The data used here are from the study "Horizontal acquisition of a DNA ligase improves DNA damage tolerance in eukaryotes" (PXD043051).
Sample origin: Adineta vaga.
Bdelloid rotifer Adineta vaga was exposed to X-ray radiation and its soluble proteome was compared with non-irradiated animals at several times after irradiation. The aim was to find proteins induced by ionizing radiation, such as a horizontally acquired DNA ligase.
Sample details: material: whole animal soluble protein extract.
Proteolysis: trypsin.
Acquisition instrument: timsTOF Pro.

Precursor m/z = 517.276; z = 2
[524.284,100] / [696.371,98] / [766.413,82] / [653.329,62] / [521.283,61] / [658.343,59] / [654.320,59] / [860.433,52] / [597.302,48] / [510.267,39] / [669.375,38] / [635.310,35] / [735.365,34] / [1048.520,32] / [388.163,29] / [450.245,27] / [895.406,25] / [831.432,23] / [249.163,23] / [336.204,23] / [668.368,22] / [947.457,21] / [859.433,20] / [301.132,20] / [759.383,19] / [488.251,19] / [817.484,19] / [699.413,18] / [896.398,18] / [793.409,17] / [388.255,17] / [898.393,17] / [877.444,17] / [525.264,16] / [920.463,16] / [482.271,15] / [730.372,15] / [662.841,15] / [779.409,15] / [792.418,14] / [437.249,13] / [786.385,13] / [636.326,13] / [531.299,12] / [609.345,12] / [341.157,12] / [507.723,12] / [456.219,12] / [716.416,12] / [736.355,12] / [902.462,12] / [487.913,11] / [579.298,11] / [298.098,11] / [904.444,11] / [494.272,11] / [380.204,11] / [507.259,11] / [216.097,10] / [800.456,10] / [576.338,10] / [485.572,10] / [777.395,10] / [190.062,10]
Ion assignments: y3 +VYR at 437.249, y4 +S at 524.284, y5 +E at 653.329, y6 +L at 766.413, b4 at 510.267, b5 +S at 597.302, b6 +V at 696.371, b7 +Y at 859.433, y4-NH3 at 507.259, y5-H2O at 635.310, a4 at 482.271
Proposed peptide: (pyro)-ERLESVYR (0.60)
Neutral mass: 1032.537 Da